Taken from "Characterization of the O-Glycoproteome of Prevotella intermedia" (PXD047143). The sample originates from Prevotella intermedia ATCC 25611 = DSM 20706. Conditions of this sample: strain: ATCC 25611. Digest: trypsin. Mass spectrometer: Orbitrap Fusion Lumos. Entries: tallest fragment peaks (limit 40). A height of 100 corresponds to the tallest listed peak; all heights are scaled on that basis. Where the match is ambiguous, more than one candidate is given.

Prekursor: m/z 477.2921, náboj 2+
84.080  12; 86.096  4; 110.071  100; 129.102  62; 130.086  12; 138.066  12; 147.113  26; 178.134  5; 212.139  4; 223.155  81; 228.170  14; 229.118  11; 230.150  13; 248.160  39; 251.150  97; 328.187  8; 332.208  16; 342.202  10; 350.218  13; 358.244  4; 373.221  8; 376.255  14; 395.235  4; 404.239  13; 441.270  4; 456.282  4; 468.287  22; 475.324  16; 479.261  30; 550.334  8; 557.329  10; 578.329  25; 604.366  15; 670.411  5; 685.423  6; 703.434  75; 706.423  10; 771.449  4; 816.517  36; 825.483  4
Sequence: HLVEVKTK (confidence 0.99)
Mods: none
Molecular formula: C43H76N12O12
Calculated monoisotopic mass: 952.5706 Da
Precursor mass error: -1.0 ppm
Bond coverage: 7 of 7
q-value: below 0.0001
Neutral mass: 952.570 Da
Matched peaks:
- 110.071: H immonium
- 251.150: b2
- 223.155: a2
- 703.434: y6
- 129.102: y1-H2O
- 248.160: y2
- 816.517: y7
- 479.261: b4
- 147.113: y1
- 578.329: b5
- 468.287: prec-H2O++
- 475.324: y4
- 332.208: b3-H2O
- 604.366: y5
- 228.170: int VK
- 376.255: y3
- 230.150: y2-H2O
- 350.218: b3
- 404.239: b7++
- 84.080: K-NH3 immonium
- 130.086: y1-NH3
- 229.118: int VE
- 342.202: int LVE
- 706.423: b6
- 328.187: int VEV
- 550.334: a5
- 685.423: y6-H2O
- 441.270: int LVEV
- 395.235: b7-H2O++
- 358.244: y3-H2O
- 456.282: int VEVK
- 86.096: L/I immonium